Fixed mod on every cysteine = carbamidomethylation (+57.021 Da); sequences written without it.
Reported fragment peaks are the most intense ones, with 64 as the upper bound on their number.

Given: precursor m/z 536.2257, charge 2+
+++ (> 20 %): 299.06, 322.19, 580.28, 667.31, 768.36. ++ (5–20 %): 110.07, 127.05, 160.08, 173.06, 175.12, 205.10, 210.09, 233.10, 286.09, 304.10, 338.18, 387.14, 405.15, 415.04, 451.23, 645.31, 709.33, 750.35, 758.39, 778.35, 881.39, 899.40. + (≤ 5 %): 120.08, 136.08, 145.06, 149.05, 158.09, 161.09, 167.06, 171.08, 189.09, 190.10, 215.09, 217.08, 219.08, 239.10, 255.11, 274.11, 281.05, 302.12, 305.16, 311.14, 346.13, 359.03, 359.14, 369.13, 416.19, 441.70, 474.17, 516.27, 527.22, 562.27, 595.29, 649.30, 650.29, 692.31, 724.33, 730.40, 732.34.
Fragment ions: y1 +R = 175.12; y2 +F = 322.19; y3 +E = 451.23; y4 +E = 580.28; y5 +S = 667.31; y6 +T = 768.36; y7 +M = 899.40; b1 +(carb)-E = 173.06; b2 +M = 304.10; b3 +T = 405.15; y1-NH3 = 158.09; y2-NH3 = 305.16; y4-H2O = 562.27; y5-H2O = 649.30; y6-H2O = 750.35; y7-H2O = 881.39; b2-H2O = 286.09; b3-H2O = 387.14; b4-H2O = 474.17; a1 = 145.06; p-H2O²⁺ = 527.22; int(TS-CO) = 161.09; int(TS-H2O) = 171.08; int(TS) = 189.09; int(MT-CO) = 205.10; int(MT-H2O) = 215.09; int(SE) = 217.08; int(MT) = 233.10; int(SEE) = 346.13; F immonium = 120.08
Likeliest peptide: (carb)-EMTSEEFR
Estimated confidence: secure
Not ruled out: n/a
Elemental formula: C43H66N12O18S; Monoisotopic mass: 1070.4339 Da; Mass error: +2.8 ppm; Protein match: Putative inactive cathepsin L-like protein CTSL3P (CTSL3P, Q5NE16); Location: 27-34; Protein's organism: Homo sapiens; Measured neutral mass: 1070.437 Da

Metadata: Organism(s): Homo sapiens. The technique used to fragment the peptides was HCD.